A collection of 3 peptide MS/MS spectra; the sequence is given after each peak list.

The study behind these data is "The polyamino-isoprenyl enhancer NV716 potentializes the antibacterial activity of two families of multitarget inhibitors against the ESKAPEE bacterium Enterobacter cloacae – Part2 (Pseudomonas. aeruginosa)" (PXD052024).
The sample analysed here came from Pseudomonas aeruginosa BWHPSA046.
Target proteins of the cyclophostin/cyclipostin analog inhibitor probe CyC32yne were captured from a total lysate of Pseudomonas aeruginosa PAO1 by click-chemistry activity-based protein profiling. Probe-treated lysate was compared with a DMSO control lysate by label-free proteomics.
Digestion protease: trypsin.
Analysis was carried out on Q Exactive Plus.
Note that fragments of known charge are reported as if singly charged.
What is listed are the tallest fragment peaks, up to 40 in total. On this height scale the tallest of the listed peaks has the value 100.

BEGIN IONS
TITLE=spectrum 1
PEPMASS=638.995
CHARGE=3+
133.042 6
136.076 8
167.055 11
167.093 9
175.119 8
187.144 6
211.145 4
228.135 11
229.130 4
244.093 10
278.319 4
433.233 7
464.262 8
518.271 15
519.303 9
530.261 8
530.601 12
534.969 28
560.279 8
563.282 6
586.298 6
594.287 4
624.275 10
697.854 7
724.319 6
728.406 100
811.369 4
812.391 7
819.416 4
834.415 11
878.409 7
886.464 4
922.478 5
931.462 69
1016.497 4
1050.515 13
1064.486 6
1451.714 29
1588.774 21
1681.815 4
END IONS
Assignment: LNVHGGAC(+57.02)ALGHPIGASGAR
Posterior probability: 0.90
Elemental formula: C80H131N29O24S | Theoretical neutral mass: 1913.9642 Da | Share of listed intensity explained: 51% | Precursor neutral mass: 1913.963 Da
Annotated peaks:
728.41: y8
1451.71: y16
1588.77: y17
518.27: y6
1050.52: b11
228.14: b2
175.12: y1
530.26: y17^3
464.26: b4
433.23: y9^2
697.85: y15^2
563.28: y18^3
133.04: imm(C(cam))
922.48: y10
594.29: b12^2
229.13: y2-17
211.15: int. PI

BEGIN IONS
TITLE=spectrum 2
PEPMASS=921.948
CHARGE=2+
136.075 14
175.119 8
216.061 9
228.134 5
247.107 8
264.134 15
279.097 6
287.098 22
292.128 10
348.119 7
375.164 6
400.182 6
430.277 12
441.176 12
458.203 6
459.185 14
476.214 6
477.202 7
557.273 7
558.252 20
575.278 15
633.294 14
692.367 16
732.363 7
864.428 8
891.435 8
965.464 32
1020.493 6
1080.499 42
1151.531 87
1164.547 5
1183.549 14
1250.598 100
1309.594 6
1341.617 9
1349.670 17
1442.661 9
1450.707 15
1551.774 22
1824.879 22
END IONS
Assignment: QYTTVVADTGDFDAIAR
Posterior probability: 0.99
Elemental formula: C80H123N21O29 | Theoretical neutral mass: 1841.8796 Da | Share of listed intensity explained: 66% | Precursor neutral mass: 1841.881 Da
Annotated peaks:
1250.60: y12
1151.53: b11
1080.50: y10
965.46: y9
1551.77: y15
1349.67: y13
692.37: b6
264.13: a2
1450.71: y14
575.28: b5-18
136.08: imm(Y)
430.28: y4
292.13: b2
175.12: y1
864.43: y8
477.20: b4-17
476.21: b4-18
375.16: b3-18

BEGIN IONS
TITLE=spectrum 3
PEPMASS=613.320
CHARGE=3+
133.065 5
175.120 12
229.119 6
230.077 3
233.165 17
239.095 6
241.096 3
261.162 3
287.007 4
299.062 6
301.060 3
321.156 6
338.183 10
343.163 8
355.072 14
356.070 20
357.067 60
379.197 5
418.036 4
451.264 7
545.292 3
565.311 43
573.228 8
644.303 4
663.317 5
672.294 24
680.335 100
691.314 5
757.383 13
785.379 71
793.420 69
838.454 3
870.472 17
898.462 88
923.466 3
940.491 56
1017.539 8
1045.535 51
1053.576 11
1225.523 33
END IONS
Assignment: DEGRDVLLFIDNIYR
Posterior probability: 0.99
Elemental formula: C82H128N22O26 | Theoretical neutral mass: 1836.9370 Da | Share of listed intensity explained: 78% | Precursor neutral mass: 1836.938 Da
Annotated peaks:
680.34: y5
898.46: b8
785.38: b7
793.42: y6
940.49: y7
1045.54: b9
565.31: y4
672.29: b6
233.17: int. LF-28
870.47: a8
757.38: a7
175.12: y1
1053.58: y8
338.18: y2
1017.54: a9
573.23: b5
343.16: int. IDN
451.26: y3
321.16: y2-17
229.12: int. ID
663.32: y5-17
644.30: a6
261.16: int. LF
230.08: int. DN
923.47: y7-17